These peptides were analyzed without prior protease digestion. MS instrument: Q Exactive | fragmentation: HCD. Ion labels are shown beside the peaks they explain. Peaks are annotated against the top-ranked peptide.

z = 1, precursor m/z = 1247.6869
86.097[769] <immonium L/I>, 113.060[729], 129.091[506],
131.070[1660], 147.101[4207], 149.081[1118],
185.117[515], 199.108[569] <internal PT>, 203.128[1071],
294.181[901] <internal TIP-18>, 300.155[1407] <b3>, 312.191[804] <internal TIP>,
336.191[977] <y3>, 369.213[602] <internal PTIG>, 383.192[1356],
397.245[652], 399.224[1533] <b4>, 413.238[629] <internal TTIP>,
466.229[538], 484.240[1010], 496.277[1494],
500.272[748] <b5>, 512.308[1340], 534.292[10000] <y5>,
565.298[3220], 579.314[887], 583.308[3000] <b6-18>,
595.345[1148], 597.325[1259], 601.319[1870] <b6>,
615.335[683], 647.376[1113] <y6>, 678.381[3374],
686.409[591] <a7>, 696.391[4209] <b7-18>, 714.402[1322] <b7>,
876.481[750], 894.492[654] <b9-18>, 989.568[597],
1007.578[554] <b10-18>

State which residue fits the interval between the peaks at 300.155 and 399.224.
gap=99.069; residue=valine (V); residue mass=99.068

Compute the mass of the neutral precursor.
1246.680 Da, which is the difference m/z − 1.00728 multiplied by 1.

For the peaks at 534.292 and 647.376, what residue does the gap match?
The residue mass of leucine or isoleucine (L/I) is 113.084, which matches the gap of 113.084.

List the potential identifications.
GEIVTTIPTIGF
Assignment confidence: 99%
Also possible: none found